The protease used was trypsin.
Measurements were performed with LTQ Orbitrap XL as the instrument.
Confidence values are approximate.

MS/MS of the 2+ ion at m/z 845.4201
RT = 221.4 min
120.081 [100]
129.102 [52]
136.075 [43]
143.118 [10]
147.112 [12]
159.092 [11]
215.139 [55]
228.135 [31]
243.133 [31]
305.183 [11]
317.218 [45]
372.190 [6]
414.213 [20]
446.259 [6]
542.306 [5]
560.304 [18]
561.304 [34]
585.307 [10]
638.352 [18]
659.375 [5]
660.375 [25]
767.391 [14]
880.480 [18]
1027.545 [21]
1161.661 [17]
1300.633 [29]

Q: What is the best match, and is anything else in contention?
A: ELFGSEFIEGYIASK
Probability correct: 0.99

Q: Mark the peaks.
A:
ion	m/z
immonium F	120.081
y1-H2O	129.102
immonium Y	136.075
y1	147.112
a2	215.139
b2	243.133
y3	305.183
b3-H2O	372.190
y6	638.352
y7	767.391
y8	880.480
y9	1027.545
y12	1300.633

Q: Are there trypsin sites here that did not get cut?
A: Count: 0.